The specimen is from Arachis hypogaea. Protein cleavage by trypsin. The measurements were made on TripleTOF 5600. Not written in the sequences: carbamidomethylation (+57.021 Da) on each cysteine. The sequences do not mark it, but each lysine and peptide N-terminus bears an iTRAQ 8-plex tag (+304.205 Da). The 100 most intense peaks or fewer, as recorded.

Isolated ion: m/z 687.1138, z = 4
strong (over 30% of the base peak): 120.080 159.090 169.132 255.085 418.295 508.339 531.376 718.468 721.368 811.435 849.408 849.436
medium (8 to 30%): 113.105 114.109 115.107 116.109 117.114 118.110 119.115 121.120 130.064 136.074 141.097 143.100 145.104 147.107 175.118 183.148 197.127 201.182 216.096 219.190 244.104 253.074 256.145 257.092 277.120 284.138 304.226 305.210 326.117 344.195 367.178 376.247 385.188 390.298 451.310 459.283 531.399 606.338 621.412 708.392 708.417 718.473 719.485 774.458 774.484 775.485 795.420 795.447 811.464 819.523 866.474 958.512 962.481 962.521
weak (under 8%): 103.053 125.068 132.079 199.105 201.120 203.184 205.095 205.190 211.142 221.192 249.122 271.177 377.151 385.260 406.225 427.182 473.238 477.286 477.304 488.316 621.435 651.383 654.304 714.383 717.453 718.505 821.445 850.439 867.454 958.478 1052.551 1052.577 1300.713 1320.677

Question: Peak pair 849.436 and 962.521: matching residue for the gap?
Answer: The gap is 113.085, which matches leucine or isoleucine (L/I), residue mass 113.084.

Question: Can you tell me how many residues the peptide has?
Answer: Residues: 22.

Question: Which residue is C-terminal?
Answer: Arginine, symbol R.

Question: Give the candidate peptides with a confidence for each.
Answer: ATEDQLVTPWTFSVASGYSLLR
Match probability: 99%
Competing matches: none

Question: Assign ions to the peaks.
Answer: 113.105 (reporter), 114.109 (reporter), 115.107 (reporter), 116.109 (reporter), 117.114 (reporter), 118.110 (reporter), 119.115 (reporter), 121.120 (reporter), 136.074 (imm Y), 159.090 (imm W), 175.118 (y1), 216.096 (ASG internal), 271.177 (y2-NH3), 367.178 (TPW-H2O internal), 376.247 (b1), 385.188 (TPW internal), 459.283 (b2-H2O), 477.304 (b2), 488.316 (y4), 606.338 (b3), 651.383 (y5), 708.392 (y6), 721.368 (b4), 795.447 (y7), 849.436 (b5), 850.439 (b5 13C), 866.474 (y8), 962.521 (b6), 1052.577 (y10), 1300.713 (y12)

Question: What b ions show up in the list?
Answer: b1, b2, b3, b4, b5 and b6.

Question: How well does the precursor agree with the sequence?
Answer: Using the theoretical m/z of 687.1155, one obtains an error of -2.4 ppm.

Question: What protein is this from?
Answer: Malic enzyme (Ahy_A03g014492, A0A445DXU1), residues 36 to 57.

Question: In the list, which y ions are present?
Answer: y1, y4, y5, y6, y7, y8, y10 and y12.